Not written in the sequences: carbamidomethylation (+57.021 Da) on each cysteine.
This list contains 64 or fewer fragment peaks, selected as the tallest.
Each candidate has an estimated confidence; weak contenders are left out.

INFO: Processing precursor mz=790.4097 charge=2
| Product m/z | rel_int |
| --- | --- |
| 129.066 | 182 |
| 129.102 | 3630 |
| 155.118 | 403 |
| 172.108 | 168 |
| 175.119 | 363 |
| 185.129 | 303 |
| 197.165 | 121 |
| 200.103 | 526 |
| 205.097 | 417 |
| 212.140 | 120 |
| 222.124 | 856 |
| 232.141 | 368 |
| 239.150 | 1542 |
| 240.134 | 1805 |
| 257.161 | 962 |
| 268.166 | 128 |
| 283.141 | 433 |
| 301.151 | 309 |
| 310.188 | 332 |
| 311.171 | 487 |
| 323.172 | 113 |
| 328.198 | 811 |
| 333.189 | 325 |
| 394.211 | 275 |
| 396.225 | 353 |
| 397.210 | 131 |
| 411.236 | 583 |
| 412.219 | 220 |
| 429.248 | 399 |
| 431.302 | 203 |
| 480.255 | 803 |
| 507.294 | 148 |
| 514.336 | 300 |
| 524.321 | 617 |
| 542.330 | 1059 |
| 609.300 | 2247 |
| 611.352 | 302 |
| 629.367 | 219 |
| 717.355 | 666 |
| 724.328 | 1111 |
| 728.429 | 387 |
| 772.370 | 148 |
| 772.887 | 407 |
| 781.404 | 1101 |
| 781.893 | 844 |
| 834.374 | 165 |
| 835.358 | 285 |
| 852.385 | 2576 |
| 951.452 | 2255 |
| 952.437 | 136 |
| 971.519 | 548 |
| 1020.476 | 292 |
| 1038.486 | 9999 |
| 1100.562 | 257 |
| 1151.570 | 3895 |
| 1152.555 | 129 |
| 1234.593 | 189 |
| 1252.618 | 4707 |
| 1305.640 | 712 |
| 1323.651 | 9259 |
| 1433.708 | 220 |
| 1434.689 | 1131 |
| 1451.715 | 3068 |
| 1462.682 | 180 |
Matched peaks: internal-QA-CO 172.108, y1 175.119, internal-QA 200.103, y2 232.141, b2-H2O 239.150, b2-NH3 240.134, b2 257.161, internal-QAT-H2O 283.141, internal-QAT 301.151, b3-H2O 310.188, b3-NH3 311.171, b3 328.198, y3 333.189, b4-H2O 411.236, b4-NH3 412.219, b4 429.248, y4 480.255, a5 514.336, b5-H2O 524.321, b5 542.330, y5 609.300, b6-H2O 611.352, b6 629.367, y13-H2O++ 717.355, y6 724.328, b7 728.429, p-H2O++ 781.404, p-NH3++ 781.893, y7-H2O 834.374, y7-NH3 835.358, y7 852.385, y8 951.452, b9 971.519, y9-H2O 1020.476, y9 1038.486, b10 1100.562, y10 1151.570, y11 1252.618, y12-H2O 1305.640, y12 1323.651, y13-H2O 1433.708, y13-NH3 1434.689, y13 1451.715
Candidate peptides:
1. KQATISVQDEFTGR (0.99)
Mods: none | Chemical formula: C67H110N20O24 | Calculated monoisotopic mass: 1578.8002 Da | Precursor error: +2.9 ppm | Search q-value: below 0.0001 | Species: Sordaria macrospora

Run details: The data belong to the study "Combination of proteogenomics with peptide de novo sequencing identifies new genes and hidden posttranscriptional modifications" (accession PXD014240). Sample organism: Sordaria macrospora. The sample: strain: R19027 (wild type); genotype: wild type; genome: PRJNA391581; material: mycelium; time: 7 days; medium: BMM liquid medium; method: trypsin digestion, pH 8. The protein sample was treated with trypsin for digestion.